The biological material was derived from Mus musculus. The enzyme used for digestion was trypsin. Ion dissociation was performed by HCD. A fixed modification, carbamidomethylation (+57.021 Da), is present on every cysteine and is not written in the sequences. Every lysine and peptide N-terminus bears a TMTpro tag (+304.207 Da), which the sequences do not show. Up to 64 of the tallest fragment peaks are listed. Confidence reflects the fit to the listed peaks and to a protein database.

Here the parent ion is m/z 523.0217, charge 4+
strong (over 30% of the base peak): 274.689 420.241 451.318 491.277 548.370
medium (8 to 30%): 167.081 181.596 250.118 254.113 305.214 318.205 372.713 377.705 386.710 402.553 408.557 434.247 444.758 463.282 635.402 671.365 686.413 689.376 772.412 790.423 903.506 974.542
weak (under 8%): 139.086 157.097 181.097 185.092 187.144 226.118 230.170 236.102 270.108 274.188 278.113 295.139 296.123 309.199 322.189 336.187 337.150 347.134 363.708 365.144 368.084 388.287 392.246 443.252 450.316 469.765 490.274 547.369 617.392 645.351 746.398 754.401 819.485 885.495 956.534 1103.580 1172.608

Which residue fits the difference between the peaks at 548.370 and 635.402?
With a residue mass of 87.032, serine (S) matches the gap of 87.032.

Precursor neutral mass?
Subtract 1.00728 from the m/z and multiply the result by 4: 2088.058 Da.

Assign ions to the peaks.
b2 at 491.277, y2 at 548.370, y1 at 451.318, y2²⁺ at 274.689, b1 at 420.241, b5-H2O at 772.412, b5 at 790.423, b4-H2O at 671.365, b4 at 689.376, PS-H2O internal at 167.081, y3 at 635.402, a2 at 463.282, cleaved tag at 305.214, b6 at 903.506, y3²⁺ at 318.205, b7 at 974.542, y6-H3PO4²⁺ at 444.758, PS-CO internal at 157.097, b6-H2O at 885.495, AES[Phospho] internal at 368.084, y5 at 819.485, b9-H3PO4 at 1172.608, PS internal at 185.092, y3-H2O²⁺ at 309.199, y3-H2O at 617.392, b8 at 1103.580, a1 at 392.246, b7-H2O at 956.534

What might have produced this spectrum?
DAPTTLAES[Phospho]PSSPK (secure)

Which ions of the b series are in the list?
b1, b2, b4, b5, b6, b7 and b8.

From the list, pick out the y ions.
y1, y2, y3 and y5.

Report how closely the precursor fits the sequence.
Error in ppm: -2.9 (calculated m/z 523.0232).